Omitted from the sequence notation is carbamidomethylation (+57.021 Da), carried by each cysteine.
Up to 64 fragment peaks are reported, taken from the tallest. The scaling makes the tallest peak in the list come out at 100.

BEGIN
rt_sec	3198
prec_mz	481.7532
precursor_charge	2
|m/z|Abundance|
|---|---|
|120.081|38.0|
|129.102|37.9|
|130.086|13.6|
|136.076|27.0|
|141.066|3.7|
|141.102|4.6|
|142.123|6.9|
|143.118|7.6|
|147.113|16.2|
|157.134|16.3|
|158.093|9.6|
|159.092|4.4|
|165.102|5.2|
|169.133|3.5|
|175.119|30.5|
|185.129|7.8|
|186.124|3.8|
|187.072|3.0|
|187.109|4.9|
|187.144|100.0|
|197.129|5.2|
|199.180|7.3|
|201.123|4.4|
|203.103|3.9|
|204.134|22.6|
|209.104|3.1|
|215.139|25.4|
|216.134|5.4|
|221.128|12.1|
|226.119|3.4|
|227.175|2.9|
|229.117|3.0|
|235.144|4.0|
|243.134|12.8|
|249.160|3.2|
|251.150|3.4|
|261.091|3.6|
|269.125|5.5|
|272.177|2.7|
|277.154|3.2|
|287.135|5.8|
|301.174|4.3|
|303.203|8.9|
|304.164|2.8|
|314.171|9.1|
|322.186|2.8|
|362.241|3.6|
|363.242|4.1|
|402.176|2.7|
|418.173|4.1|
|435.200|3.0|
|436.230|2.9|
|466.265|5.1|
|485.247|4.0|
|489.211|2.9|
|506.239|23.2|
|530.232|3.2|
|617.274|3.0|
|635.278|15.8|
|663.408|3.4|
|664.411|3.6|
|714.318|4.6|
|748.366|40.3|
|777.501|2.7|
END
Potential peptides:
- TILEAMER, probability 99%
Calculated mass: 961.4903 Da | Precursor mass error: +1.6 ppm | Intensity explained: 47% | Bond coverage: 6 of 7 | Protein: SPFH domain/Band 7 family protein (TDE_0705, Q73PU1) | Protein positions: 166-173 | Organism: Treponema denticola | Precursor neutral mass: 961.492 Da | Residues whose order the peaks leave open: T1-I2
Peak annotations: y1-NH3 at 158.09; y1 at 175.12; a2 at 187.14; b2-H2O at 197.13; internal IL-CO at 199.18; b2 at 215.14; internal IL at 227.18; internal LE at 243.13; internal ME at 261.09; y2-NH3 at 287.14; y2 at 304.16; internal LEA at 314.17; y3-NH3 at 418.17; y3 at 435.20; y4-NH3 at 489.21; y4 at 506.24; y5-H2O at 617.27; y5 at 635.28; y6 at 748.37

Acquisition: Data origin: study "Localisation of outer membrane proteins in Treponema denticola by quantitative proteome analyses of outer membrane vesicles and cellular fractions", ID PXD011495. Sample from Treponema denticola ATCC 35405. enzyme=trypsin. Analysis was carried out on Q Exactive.